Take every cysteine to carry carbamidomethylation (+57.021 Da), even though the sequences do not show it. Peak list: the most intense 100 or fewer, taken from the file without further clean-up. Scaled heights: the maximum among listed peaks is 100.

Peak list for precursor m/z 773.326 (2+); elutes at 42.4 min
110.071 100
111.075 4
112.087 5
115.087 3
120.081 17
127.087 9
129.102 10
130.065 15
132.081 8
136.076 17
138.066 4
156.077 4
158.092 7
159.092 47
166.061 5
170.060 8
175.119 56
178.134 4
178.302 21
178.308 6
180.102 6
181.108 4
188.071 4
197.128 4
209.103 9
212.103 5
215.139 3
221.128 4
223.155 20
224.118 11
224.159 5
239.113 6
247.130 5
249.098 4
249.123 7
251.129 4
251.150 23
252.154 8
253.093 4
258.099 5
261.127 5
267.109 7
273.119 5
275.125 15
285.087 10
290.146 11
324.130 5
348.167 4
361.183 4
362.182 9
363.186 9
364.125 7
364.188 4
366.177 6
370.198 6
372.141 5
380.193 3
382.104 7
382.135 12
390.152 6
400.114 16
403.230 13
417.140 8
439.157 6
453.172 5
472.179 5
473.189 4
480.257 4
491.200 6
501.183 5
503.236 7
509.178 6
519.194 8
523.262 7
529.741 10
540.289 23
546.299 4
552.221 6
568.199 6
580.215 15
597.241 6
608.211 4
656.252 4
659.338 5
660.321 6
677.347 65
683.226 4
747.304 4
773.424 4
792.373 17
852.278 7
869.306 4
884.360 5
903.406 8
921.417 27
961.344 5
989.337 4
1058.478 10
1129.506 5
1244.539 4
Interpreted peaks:
110.071,immonium H
111.075,immonium H M+1
112.087,immonium R-NH3
158.092,y1-NH3
159.092,immonium W
175.119,y1
181.108,internal AH-CO
209.103,internal AH
223.155,internal HI-CO
224.159,internal HI-CO M+1
239.113,internal HE-CO
247.130,internal HH-CO
249.098,internal HE-H2O
251.150,internal HI
252.154,internal HI M+1
253.093,internal DH
267.109,internal HE
273.119,y2-NH3
275.125,internal HH
290.146,y2
324.130,internal DAH
364.125,internal HED-H2O
366.177,internal HID
382.135,internal HED
390.152,internal DHH
403.230,y3
417.140,b3
439.157,internal DDAH
453.172,internal DAHE
503.236,internal DHHI
519.194,internal HEDH
523.262,y4-NH3
529.741,y8++
540.289,y4
659.338,y5-H2O
660.321,y5-NH3
677.347,y5
792.373,y6
869.306,b7
903.406,y7-H2O
921.417,y7
1058.478,y8
1129.506,y9
1244.539,y10
Peptide: WDDAHEDHHIDR, probability 0.99
PTMs: none
Chemical formula: C65H88N22O23
Monoisotopic mass: 1544.6393 Da
Cleavage: one end was not made by the enzyme

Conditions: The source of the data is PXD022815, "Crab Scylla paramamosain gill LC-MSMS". Species: Scylla paramamosain. Proteolysis: trypsin. Recorded with HCD fragmentation (instrument: Orbitrap Fusion Lumos).